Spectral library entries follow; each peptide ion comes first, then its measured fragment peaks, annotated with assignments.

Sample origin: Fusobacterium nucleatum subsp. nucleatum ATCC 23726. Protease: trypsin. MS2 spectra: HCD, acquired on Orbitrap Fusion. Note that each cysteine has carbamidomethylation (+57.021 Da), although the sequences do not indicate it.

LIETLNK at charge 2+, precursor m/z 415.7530
* [102.0550, 0.04] immonium E
* [120.0809, 0.04]
* [129.0660, 0.03]
* [129.1024, 0.60] y1-H2O
* [130.0863, 0.21] y1-NH3
* [136.0758, 0.19]
* [147.1129, 0.34] y1
* [155.0817, 0.09]
* [173.4563, 0.05]
* [175.1191, 0.08]
* [183.0766, 0.05]
* [183.1129, 0.04]
* [185.0923, 0.04]
* [185.1649, 0.04]
* [187.1444, 0.11] TL-CO internal
* [193.0974, 0.06]
* [195.0767, 0.04]
* [195.0879, 0.05]
* [197.1288, 0.03] TL-H2O internal
* [199.1807, 1.00] a2
* [200.1396, 0.04] LN-CO internal
* [201.1237, 0.03]
* [203.1029, 0.05] ET-CO internal
* [209.0924, 0.10]
* [212.1032, 0.04]
* [213.0873, 0.21] ET-H2O internal
* [215.1393, 0.13] TL internal
* [217.1372, 0.03]
* [218.1503, 0.08]
* [226.1189, 0.26]
* [227.1758, 0.11] b2
* [228.1346, 0.10] LN internal
* [231.0979, 0.14] ET internal
* [243.1336, 0.09] IE internal
* [243.1462, 0.04] y2-H2O
* [244.1296, 0.24] y2-NH3
* [261.1561, 0.64] y2
* [271.1229, 0.03]
* [280.1660, 0.07]
* [288.1495, 0.11]
* [294.1817, 0.09]
* [300.1560, 0.03]
* [308.1613, 0.06]
* [326.1717, 0.19] IET-H2O internal
* [329.1825, 0.03] TLN internal
* [339.2032, 0.04]
* [341.1459, 0.03]
* [344.1821, 0.10] IET internal
* [357.2140, 0.05] y3-NH3
* [359.2407, 0.03]
* [374.2404, 0.17] y3
* [395.1931, 0.05]
* [409.2088, 0.04]
* [470.2914, 0.18]
* [475.2884, 0.17] y4
* [481.2600, 0.03]
* [498.2867, 0.27]
* [583.3755, 0.13]
* [586.3204, 0.12] y5-H2O
* [604.3308, 0.20] y5
* [606.3217, 0.24]
* [611.3705, 0.07]
* [654.4131, 0.06]
* [717.4150, 0.07] y6
Confidence: 99%

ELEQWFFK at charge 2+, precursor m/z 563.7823
* [110.0714, 0.62]
* [120.0809, 0.51] immonium F
* [129.0661, 0.21]
* [129.1024, 0.49] y1-H2O
* [130.0864, 0.40] y1-NH3
* [136.0759, 0.36]
* [141.0660, 0.09]
* [147.1130, 0.64] y1
* [149.1739, 0.06]
* [159.0919, 0.35] immonium W
* [170.1178, 0.06]
* [175.1193, 0.06]
* [183.1495, 0.06]
* [186.1241, 0.08]
* [197.1288, 1.00]
* [204.1346, 0.35]
* [215.1394, 1.00] a2
* [217.1340, 0.12]
* [225.0986, 0.06]
* [225.1238, 0.27] b2-H2O
* [240.0984, 0.29] EQ-H2O internal
* [243.1345, 0.13] b2
* [258.1091, 0.31] EQ internal
* [267.1498, 0.16]
* [276.1710, 0.11] y2-H2O
* [287.1509, 0.06] QW-CO internal
* [294.1819, 0.85] y2
* [297.1353, 0.07]
* [298.1193, 0.07]
* [303.1459, 0.13]
* [303.2033, 0.16]
* [306.1608, 0.19] WF-CO internal
* [315.1459, 0.07] QW internal
* [320.1726, 0.08]
* [334.1561, 0.15] WF internal
* [354.1667, 0.17] b3-H2O
* [371.1936, 0.09] LEQ internal
* [381.1566, 0.07]
* [409.1516, 0.11]
* [426.1781, 0.22] EQW-H2O internal
* [441.2507, 0.48] y3
* [444.1900, 0.13] EQW internal
* [462.2145, 0.08] QWF internal
* [482.2258, 0.08] b4-H2O
* [483.7570, 0.06]
* [532.2527, 0.15]
* [591.2599, 0.06] EQWF internal
* [593.3420, 0.18]
* [624.7875, 0.07]
* [627.3304, 0.33] y4
* [631.3198, 0.08]
* [668.3065, 0.09] b5-H2O
* [722.3847, 0.24]
* [737.3786, 0.07]
* [738.3636, 0.22] y5-NH3
* [755.3894, 0.10] y5
* [810.3435, 0.26]
* [849.3953, 0.07]
* [866.4213, 0.08] y6-H2O
* [869.4531, 0.32]
* [884.4313, 0.17] y6
* [909.4117, 0.08]
* [966.5049, 0.07]
* [1010.4589, 0.08]
Confidence: 99%

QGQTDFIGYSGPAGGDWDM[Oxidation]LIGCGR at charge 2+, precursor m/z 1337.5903
* [168.0767, 0.09] b2-H2O
* [173.4477, 0.12]
* [173.4575, 0.17]
* [175.1189, 0.16] y1
* [186.0874, 0.16] b2
* [187.1442, 0.17]
* [215.1393, 0.18]
* [232.1406, 0.17] y2
* [263.1029, 0.11] DF internal
* [296.1355, 0.12] b3-H2O
* [297.1197, 0.60] b3-NH3
* [298.1766, 0.15]
* [314.1462, 0.19] b3
* [316.1872, 0.08]
* [364.1511, 0.19] TDF internal
* [380.1568, 0.34]
* [388.2309, 0.18]
* [392.1718, 0.12] y3
* [398.1679, 0.24] b4-NH3
* [449.1930, 1.00] y4
* [489.3044, 0.09]
* [494.1998, 0.13]
* [495.1843, 0.56]
* [512.2107, 0.34] b5-H2O
* [513.1952, 0.72] b5-NH3
* [530.2216, 0.10] b5
* [549.2324, 0.10]
* [562.2770, 0.31] y5
* [632.2735, 0.10]
* [642.2538, 0.14]
* [659.2793, 0.20] b6-H2O
* [660.2655, 0.26] b6-NH3
* [675.3617, 0.18] y6
* [677.2898, 0.10] b6
* [730.3493, 0.30]
* [758.3989, 0.61] y7-CH4SO
* [772.3628, 0.09] b7-H2O
* [773.3537, 0.13] b7-NH3
* [822.3969, 0.25] y7
* [863.4160, 0.17]
* [873.4258, 0.15] y8-CH4SO
* [949.4745, 0.43]
* [1059.5061, 0.46] y9-CH4SO
* [1077.5327, 0.11]
* [1123.5022, 0.14] y9
* [1190.6140, 0.15]
* [1231.5588, 0.12] y11-CH4SO
* [1267.6685, 0.15]
* [1288.5764, 0.30] y12-CH4SO
* [1303.6881, 0.12]
* [1325.6516, 0.09]
* [1352.5751, 0.13] y12
* [1456.6611, 0.19] y14-CH4SO
* [1457.6710, 0.19] y14-CH4SO 13C
* [1465.7194, 0.09]
* [1466.7175, 0.12]
* [1513.6851, 0.24] y15-CH4SO
* [1514.6866, 0.26] y15-CH4SO 13C
* [1570.7869, 0.09]
* [1577.6886, 0.10] y15
* [1600.7175, 0.30] y16-CH4SO
* [1664.7202, 0.12] y16
* [1820.8042, 0.29] y18-CH4SO
* [1884.8002, 0.11] y18
Confidence: 99%

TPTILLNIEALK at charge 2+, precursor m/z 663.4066
* [120.0809, 1.00]
* [129.1024, 0.22] y1-H2O
* [130.0865, 0.15] y1-NH3
* [136.0759, 0.10]
* [147.1130, 0.31] y1
* [169.1339, 0.10]
* [171.1131, 0.61] a2
* [173.4534, 0.23]
* [175.1192, 0.13]
* [181.0974, 0.25] b2-H2O
* [187.1445, 0.37] TI-CO internal
* [191.1182, 0.47]
* [197.1288, 0.19] TI-H2O internal
* [199.1080, 0.71] b2
* [199.1808, 0.12] IL-CO internal
* [200.1398, 0.10] LN-CO internal
* [215.1394, 0.36] TI internal
* [219.1133, 0.24]
* [227.1757, 0.10] IL internal
* [228.1347, 0.23] LN internal
* [243.1345, 0.17] IE internal
* [249.1239, 0.17]
* [256.1298, 0.12]
* [260.1975, 0.18] y2
* [267.1497, 0.10]
* [275.1720, 0.19]
* [277.1190, 0.19]
* [282.1455, 0.46] b3-H2O
* [294.1820, 0.17] PTI-H2O internal
* [300.1561, 0.33] b3
* [312.1927, 0.18] PTI internal
* [314.1718, 0.18] IEA internal
* [328.2236, 0.09] TIL internal
* [331.2346, 0.27] y3
* [341.2190, 0.34] LLN internal
* [348.1560, 0.13]
* [357.1779, 0.14] NIE internal
* [385.1365, 0.10]
* [385.2456, 0.12] a4
* [388.2563, 0.17]
* [395.2298, 0.17] b4-H2O
* [413.2406, 0.15] b4
* [425.2771, 0.12] PTIL internal
* [428.2151, 0.19] NIEA internal
* [442.2673, 0.11] y4-H2O
* [454.3038, 0.11] ILLN internal
* [460.2777, 0.26] y4
* [484.3253, 0.51]
* [508.3139, 0.08] b5-H2O
* [517.2990, 0.12]
* [541.2993, 0.20]
* [573.3616, 0.14] y5
* [597.4097, 0.18]
* [637.3580, 0.10]
* [646.3421, 0.14]
* [654.3844, 0.18]
* [687.4050, 0.37] y6
* [759.4257, 0.12]
* [800.4894, 0.59] y7
* [830.4639, 0.23]
* [913.5731, 0.82] y8
* [959.5054, 0.11]
* [1026.6569, 0.31] y9
* [1127.7040, 0.28] y10
Confidence: 99%

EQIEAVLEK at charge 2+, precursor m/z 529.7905
* [102.0550, 0.30] a1
* [120.0808, 0.20]
* [129.0660, 0.57]
* [129.1023, 0.29] y1-H2O
* [130.0863, 0.12] y1-NH3
* [136.0757, 0.73]
* [147.0765, 0.16]
* [147.1129, 0.33] y1
* [158.0925, 0.10]
* [171.1130, 0.08]
* [171.1494, 0.14]
* [173.4532, 0.16]
* [175.1191, 0.27]
* [181.0610, 0.08]
* [187.1443, 0.07]
* [195.0767, 0.13]
* [197.1287, 0.14]
* [199.0716, 0.11]
* [199.1443, 0.10]
* [201.0873, 0.12]
* [212.1032, 0.19]
* [215.1393, 0.17]
* [221.1287, 0.07]
* [223.0717, 0.11]
* [226.0825, 0.38]
* [240.0983, 0.71] b2-H2O
* [240.1346, 0.11]
* [241.0822, 0.11] b2-NH3
* [243.1344, 0.30]
* [244.0933, 0.23]
* [249.1239, 0.08]
* [251.1032, 0.24]
* [252.0984, 0.20]
* [258.1089, 0.21] b2
* [258.1453, 0.37] y2-H2O
* [269.1251, 0.11]
* [276.1560, 0.40] y2
* [282.1456, 0.08] EAV-H2O internal
* [284.1976, 0.09] AVL internal
* [297.1199, 0.20]
* [300.1559, 0.28] EAV internal
* [305.1615, 0.12]
* [308.1611, 0.21]
* [314.1717, 0.29] IEA internal
* [315.1304, 0.08]
* [322.1878, 0.09]
* [325.1876, 0.15]
* [353.1826, 0.14] b3-H2O
* [385.2452, 0.09]
* [389.2404, 0.59] y3
* [406.2094, 0.11]
* [413.2402, 0.19] IEAV internal
* [415.1618, 0.12]
* [423.2359, 0.29]
* [488.3090, 0.26] y4
* [522.3046, 0.14]
* [559.3462, 0.41] y5
* [579.3262, 1.00]
* [654.3399, 0.09]
* [670.3784, 0.21] y6-H2O
* [688.3890, 0.50] y6
* [742.3901, 0.42]
* [801.4731, 0.33] y7
* [813.4271, 0.27]
Confidence: 99%